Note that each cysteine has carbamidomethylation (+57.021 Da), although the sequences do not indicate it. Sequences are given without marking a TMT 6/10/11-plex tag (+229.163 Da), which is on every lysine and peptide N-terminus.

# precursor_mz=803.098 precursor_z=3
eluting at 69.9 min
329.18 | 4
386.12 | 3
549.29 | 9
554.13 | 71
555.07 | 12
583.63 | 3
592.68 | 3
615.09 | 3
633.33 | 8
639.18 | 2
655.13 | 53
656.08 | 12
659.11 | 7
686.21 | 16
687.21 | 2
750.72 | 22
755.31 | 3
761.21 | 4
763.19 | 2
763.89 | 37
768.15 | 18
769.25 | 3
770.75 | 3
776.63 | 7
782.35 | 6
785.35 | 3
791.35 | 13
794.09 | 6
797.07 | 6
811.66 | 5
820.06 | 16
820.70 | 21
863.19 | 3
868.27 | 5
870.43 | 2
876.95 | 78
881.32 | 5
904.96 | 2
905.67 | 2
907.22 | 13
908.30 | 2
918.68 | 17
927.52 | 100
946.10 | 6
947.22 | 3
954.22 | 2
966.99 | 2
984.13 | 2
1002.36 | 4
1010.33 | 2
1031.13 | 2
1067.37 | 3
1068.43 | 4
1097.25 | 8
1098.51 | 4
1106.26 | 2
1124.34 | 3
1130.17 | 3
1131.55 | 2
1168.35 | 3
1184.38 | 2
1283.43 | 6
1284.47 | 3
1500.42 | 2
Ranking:
1. QQEAPSNLSVNELLTPQGPR (prob. 99%)
Molecular formula: C100[13C]4H172N29[15N]O35
Calculated monoisotopic mass: 2406.2706 Da
Bond coverage: 11 of 19
Species: Mus musculus
What each peak is:
549.29,b(8)++
554.13,y(5)
555.07,y(5) M+1
615.09,b(3)
633.33,b(10)-H2O++
655.13,y(6)
656.08,y(6) M+1
686.21,b(4)
687.21,b(4) M+1
763.89,b(12)++
768.15,y(7)
820.70,b(13)++
876.95,b(14)++
881.32,y(8)
918.68,b(15)-H2O++ or b(15)-NH3++
927.52,b(15)++
966.99,b(16)-H2O++
1010.33,y(9)
1068.43,b(18)++
1097.25,b(8)
1124.34,y(10)
1184.38,b(9)
1283.43,b(10)
1284.47,b(10) M+1

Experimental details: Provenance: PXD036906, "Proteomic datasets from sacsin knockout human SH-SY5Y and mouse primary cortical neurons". Species of origin: Mus musculus. Proteins were digested with trypsin. The peptide ions were fragmented by CID. Expect fragment mass errors of up to 0.5 m/z.